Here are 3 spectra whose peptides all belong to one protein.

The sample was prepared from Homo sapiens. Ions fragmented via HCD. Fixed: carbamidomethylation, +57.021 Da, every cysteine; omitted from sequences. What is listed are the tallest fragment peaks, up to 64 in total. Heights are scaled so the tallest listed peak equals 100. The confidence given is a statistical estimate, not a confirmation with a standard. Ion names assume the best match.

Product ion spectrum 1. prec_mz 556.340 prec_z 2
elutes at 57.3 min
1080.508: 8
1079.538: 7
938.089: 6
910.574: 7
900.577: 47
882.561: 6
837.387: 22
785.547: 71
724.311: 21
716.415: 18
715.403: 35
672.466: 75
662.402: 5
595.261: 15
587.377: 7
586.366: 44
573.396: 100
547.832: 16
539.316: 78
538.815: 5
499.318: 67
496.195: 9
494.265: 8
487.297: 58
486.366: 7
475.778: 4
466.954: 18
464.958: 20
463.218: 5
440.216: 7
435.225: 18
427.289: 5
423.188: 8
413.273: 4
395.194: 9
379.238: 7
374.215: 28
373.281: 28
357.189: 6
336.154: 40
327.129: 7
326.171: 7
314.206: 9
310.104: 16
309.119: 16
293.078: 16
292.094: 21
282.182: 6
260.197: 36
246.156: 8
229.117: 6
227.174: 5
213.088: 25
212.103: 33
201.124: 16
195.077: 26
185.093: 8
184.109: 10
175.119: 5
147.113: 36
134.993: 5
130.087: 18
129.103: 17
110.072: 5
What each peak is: [(147.113, "y1 +K"), (260.197, "y2 +L"), (373.281, "y3 +L"), (486.366, "y4 +L"), (573.396, "y5 +S"), (672.466, "y6 +V"), (785.547, "y7 +L"), (900.577, "y8 +D"), (499.318, "y9++ +P"), (212.103, "b2 +NP"), (327.129, "b3 +D"), (440.216, "b4 +L"), (129.103, "y1-H2O"), (130.087, "y1-NH3"), (882.561, "y8-H2O"), (195.077, "b2-NH3"), (309.119, "b3-H2O"), (310.104, "b3-NH3"), (423.188, "b4-NH3"), (184.109, "a2"), (547.832, "precursor-NH3++"), (185.093, "internal PD-CO"), (201.124, "internal SL"), (213.088, "internal PD"), (227.174, "internal LL"), (229.117, "internal DL"), (314.206, "internal SLL"), (326.171, "internal PDL"), (413.273, "internal LVSL"), (427.289, "internal SLLL")]
Peptide call: NPDLVSLLLK
Match probability: 99%
Next best: none found

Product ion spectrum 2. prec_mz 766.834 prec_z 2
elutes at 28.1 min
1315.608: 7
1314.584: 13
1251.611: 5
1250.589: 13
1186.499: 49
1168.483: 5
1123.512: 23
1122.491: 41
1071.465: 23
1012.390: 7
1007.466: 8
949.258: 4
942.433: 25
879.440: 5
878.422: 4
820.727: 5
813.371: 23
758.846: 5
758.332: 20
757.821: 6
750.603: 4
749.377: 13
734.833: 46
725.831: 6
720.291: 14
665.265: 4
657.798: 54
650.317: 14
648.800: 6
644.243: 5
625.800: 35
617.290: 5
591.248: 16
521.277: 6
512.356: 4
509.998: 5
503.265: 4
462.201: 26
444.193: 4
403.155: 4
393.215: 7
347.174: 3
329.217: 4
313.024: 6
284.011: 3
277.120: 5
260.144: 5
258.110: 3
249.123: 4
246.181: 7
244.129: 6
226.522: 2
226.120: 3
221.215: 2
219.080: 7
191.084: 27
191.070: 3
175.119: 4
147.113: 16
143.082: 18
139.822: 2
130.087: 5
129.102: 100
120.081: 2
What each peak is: [(147.113, "y1 +K"), (246.181, "y2 +V"), (393.215, "y3 +M[Oxidation]"), (521.277, "y4 +Q"), (650.317, "y5 +E"), (813.371, "y6 +Y"), (942.433, "y7 +E"), (1071.465, "y8 +E"), (1186.499, "y9 +D"), (1314.584, "y10 +K"), (657.798, "y10++"), (219.080, "b2 +SM"), (347.174, "b3 +K"), (462.201, "b4 +D"), (591.248, "b5 +E"), (720.291, "b6 +E"), (1012.390, "b8 +YE"), (644.243, "b10++ +QM[Oxidation]"), (129.102, "y1-H2O"), (130.087, "y1-NH3"), (329.217, "y3-CH4SO"), (503.265, "y4-H2O"), (749.377, "y6-CH4SO"), (878.422, "y7-CH4SO"), (1007.466, "y8-CH4SO"), (1122.491, "y9-CH4SO"), (1168.483, "y9-H2O"), (1250.589, "y10-CH4SO"), (625.800, "y10-CH4SO++"), (648.800, "y10-H2O++"), (444.193, "b4-H2O"), (191.084, "a2"), (734.833, "precursor-CH4SO++"), (757.821, "precursor-H2O++"), (244.129, "internal KD"), (258.110, "internal EQ"), (260.144, "internal MK")]
Peptide call: SMKDEEYEQM[Oxidation]VK
Match probability: 99%
Next best: none found

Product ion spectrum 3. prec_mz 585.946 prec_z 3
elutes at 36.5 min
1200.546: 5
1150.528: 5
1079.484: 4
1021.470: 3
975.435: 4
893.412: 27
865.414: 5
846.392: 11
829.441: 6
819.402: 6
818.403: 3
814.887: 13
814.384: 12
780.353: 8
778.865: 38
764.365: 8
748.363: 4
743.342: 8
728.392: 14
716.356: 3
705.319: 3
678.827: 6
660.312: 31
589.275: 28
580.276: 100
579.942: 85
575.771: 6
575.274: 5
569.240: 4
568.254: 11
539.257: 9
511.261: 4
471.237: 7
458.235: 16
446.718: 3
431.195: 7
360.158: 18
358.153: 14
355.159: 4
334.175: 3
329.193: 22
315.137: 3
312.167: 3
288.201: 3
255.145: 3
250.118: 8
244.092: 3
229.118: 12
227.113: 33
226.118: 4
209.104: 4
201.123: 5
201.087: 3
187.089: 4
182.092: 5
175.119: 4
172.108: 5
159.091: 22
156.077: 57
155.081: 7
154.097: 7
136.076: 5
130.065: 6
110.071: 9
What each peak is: [(175.119, "y1 +R"), (329.193, "y3 +GP"), (458.235, "y4 +E"), (589.275, "y5 +M"), (660.312, "y6 +A"), (846.392, "y7 +W"), (975.435, "y8 +E"), (1200.546, "y10 +PQ"), (678.827, "y11++ +R"), (743.342, "y12++ +E"), (778.865, "y13++ +A"), (814.384, "y14++ +A"), (255.145, "y2-NH3"), (312.167, "y3-NH3"), (182.092, "b2-H2O"), (539.257, "b5-NH3"), (764.365, "b7-NH3"), (893.412, "b8-NH3"), (446.718, "b8-H2O++"), (1079.484, "b9-NH3"), (1150.528, "b10-NH3"), (575.274, "b10-H2O++"), (575.771, "b10-NH3++"), (705.319, "b12-H2O++"), (172.108, "a2"), (579.942, "precursor-H2O+++"), (155.081, "internal GP"), (201.087, "internal AE"), (226.118, "internal PQ"), (355.159, "internal PQE"), (511.261, "internal ERPQ"), (159.091, "imm W"), (580.276, "precursor-H2O+++ isotope"), (814.887, "y14++ isotope")]
Peptide call: QAAERPQEWAMEGPR
Match probability: 99%
Next best: none found

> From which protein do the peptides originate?
NF-kappa-B inhibitor alpha (NFKBIA, P25963).

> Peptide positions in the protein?
QAAERPQEWAMEGPR (3-17), SMKDEEYEQMVK (36-47), NPDLVSLLLK (229-238).

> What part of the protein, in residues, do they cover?
Coverage = 37/317 residues = 12%.